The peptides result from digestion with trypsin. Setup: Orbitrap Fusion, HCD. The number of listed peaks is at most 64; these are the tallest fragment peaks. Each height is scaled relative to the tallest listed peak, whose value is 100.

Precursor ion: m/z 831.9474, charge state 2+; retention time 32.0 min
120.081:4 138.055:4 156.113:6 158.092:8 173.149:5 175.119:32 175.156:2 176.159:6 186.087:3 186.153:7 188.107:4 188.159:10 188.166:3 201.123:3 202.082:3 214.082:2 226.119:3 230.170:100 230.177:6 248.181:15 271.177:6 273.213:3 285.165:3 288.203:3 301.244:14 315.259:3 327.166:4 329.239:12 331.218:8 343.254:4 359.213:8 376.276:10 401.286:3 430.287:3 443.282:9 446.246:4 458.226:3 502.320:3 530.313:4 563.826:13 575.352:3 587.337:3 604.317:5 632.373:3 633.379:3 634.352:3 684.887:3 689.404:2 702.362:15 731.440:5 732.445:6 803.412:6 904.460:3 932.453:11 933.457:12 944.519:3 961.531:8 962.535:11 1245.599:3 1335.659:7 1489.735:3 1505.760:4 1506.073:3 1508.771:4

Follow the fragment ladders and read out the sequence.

Precursor m/z 831.9474, charge 2+, neutral mass 1661.880 Da.

y ladder as read from the C-terminus, with water plus a proton (19.018) as the base:
y1 175.119: +156.101 = R
y2 288.203: +113.084 = L/I
y3 401.286: +113.083 = L/I
y5 575.352: +174.066 = perhaps S + S
y6 632.373: +57.021 = G
y7 731.440: +99.067 = V
y9 961.531: +230.091 = a gap that could be E + T, or M + V
Subtracting the last y ion from MH+: 701.36 = an unread stretch

b series, N-terminal end first, starting from the mass of a proton (1.007):
b1 329.239: +328.232 = V with the terminal +229.16
b2 443.282: +114.043 = N
b3 530.313: +87.031 = S
b4 587.337: +57.024 = G
b5 702.362: +115.025 = D
b6 803.412: +101.050 = T
b7 932.453: +129.041 = E

Putting the steps together: [TMT6plex]-VNSGDTEVG[gap 174.066]LLR. This is not a full sequence. L is written for L/I.

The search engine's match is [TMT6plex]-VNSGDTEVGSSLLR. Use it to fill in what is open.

SS weighs 174.064, for the gap of 174.066.
Total: 1661.879 Da calculated, 1661.880 Da from the precursor.

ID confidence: 99%
Peaks accounted for: [(158.09, "y1-NH3"), (175.12, "y1"), (230.17, "tag ion"), (271.18, "y2-NH3"), (288.20, "y2"), (301.24, "a1"), (329.24, "b1"), (401.29, "y3"), (443.28, "b2"), (502.32, "a3"), (530.31, "b3"), (575.35, "y5"), (587.34, "b4"), (632.37, "y6"), (702.36, "b5"), (731.44, "y7"), (803.41, "b6"), (904.46, "a7"), (932.45, "b7"), (933.46, "b7 M+1"), (961.53, "y9")]